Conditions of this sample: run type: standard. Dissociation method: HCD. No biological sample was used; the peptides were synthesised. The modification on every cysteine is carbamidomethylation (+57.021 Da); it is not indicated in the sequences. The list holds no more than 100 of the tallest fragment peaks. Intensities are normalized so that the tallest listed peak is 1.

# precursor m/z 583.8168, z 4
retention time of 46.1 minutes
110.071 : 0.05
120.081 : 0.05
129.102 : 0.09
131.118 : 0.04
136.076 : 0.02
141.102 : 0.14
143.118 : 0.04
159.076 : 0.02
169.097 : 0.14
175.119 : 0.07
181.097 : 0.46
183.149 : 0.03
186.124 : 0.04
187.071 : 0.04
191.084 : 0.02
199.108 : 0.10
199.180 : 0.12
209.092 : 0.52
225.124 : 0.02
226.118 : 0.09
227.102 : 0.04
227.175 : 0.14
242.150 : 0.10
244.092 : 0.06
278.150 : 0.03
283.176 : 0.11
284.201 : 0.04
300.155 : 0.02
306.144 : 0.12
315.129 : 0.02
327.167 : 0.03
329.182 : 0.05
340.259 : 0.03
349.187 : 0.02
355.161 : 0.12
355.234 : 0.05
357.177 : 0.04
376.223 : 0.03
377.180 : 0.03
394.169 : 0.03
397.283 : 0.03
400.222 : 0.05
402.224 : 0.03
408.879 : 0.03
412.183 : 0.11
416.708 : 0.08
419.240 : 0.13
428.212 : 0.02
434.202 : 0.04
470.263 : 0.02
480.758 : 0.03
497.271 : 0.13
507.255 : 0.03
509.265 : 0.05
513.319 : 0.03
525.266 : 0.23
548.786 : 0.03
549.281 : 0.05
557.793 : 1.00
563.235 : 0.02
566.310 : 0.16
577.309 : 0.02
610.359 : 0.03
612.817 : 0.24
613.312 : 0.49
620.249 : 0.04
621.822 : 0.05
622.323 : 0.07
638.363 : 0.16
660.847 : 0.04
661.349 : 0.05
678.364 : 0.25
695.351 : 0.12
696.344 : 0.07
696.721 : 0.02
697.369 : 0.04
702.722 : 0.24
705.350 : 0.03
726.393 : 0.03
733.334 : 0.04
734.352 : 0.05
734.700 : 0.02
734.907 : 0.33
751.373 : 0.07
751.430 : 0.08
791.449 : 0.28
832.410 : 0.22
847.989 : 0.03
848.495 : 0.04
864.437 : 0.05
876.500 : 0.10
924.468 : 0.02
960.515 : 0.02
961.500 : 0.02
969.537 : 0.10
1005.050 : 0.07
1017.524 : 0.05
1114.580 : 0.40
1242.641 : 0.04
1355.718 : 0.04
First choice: EPPAGEGIILLQPGKHEFPFR (0.99)
Modifications: none
Molecular formula: C109H166N28O29
Theoretical neutral mass: 2331.2376 Da
Precursor error: +0.2 ppm
Bonds covered: 17 of 20
Stretches of unproven order: E1-P2, G5-E6, P19-F20
Peak identities:
175.119 → y1
419.240 → y3
566.310 → y4
695.351 → y5
832.410 → y6
416.708 → y6++
480.758 → y7++
1017.524 → y8
509.265 → y8++
1114.580 → y9
557.793 → y9++
1242.641 → y10
621.822 → y10++
1355.718 → y11
678.364 → y11++
734.907 → y12++
791.449 → y13++
847.989 → y14++
876.500 → y15++
969.537 → y17++
1005.050 → y18++
702.722 → y19+++
227.102 → b2
549.281 → y4-NH3
548.786 → y9-H2O++
612.817 → y10-H2O++
613.312 → y10-NH3++
726.393 → y12-NH3++
209.092 → b2-H2O
306.144 → b3-H2O
377.180 → b4-H2O
434.202 → b5-H2O
199.108 → a2
141.102 → int(PA-CO)
159.076 → int(GE-CO)
169.097 → int(PA)
186.124 → int(GK)
187.071 → int(GE)
199.180 → int(II-CO)
226.118 → int(QP)
227.175 → int(II)
242.150 → int(LQ)
244.092 → int(GEG)
283.176 → int(PGK)
300.155 → int(EGI)
315.129 → int(AGEG)
340.259 → int(IIL)
355.161 → int(PAGE)
355.234 → int(LLQ)
357.177 → int(GEGI)
397.283 → int(GIIL)
412.183 → int(PAGEG)
525.266 → int(PAGEGI)
696.344 → int(PGKHEF)
110.071 → imm. H
120.081 → imm. F
622.323 → y10++ 13C
848.495 → y14++ 13C